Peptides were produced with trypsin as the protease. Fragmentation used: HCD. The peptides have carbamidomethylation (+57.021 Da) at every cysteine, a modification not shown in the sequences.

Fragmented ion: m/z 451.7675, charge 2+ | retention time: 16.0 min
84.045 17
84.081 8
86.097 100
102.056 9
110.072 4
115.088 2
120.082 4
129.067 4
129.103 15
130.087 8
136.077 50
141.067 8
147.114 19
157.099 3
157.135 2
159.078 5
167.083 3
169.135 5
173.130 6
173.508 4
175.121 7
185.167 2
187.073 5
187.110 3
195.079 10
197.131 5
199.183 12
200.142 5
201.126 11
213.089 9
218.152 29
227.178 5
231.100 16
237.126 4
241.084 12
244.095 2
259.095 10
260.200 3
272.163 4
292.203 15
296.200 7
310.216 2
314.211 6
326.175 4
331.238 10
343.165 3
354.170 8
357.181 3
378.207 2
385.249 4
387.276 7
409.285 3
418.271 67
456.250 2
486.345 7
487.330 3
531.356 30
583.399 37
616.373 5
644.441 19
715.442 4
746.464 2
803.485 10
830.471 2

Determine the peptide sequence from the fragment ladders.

The 2+ precursor ion, m/z 451.7675, has neutral mass 901.520 Da.

y series | from C-terminus | start H2O + H+ (19.018):
y1 147.114: +128.096 = K
y2 218.152: +71.038 = A
y3 331.238: +113.086 = L/I
y4 418.271: +87.033 = S
y5 531.356: +113.085 = L/I
y6 644.441: +113.085 = L/I
Gap from the last y ion to MH+: 258.09 = possibly E + E

Together the steps give [258.09 Da]LLSLAK, with each open stretch written as its mass. Each L may be isoleucine.

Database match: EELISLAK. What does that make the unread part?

- EE: calculated 258.085, observed 258.09
Peptide mass: 901.512 Da (calculated).

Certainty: high
Annotated peaks: {"84.045": "immonium E-H2O", "84.081": "immonium K-NH3", "86.097": "immonium L/I", "102.056": "a1", "129.103": "y1-H2O", "130.087": "y1-NH3", "147.114": "y1", "199.183": "int. LI-CO", "200.142": "y2-H2O", "201.126": "y2-NH3", "218.152": "y2", "227.178": "int. LI", "231.100": "a2", "241.084": "b2-H2O", "259.095": "b2", "272.163": "int. SLA", "314.211": "y3-NH3", "331.238": "y3", "354.170": "b3-H2O", "385.249": "int. ISLA", "418.271": "y4", "531.356": "y5", "644.441": "y6"}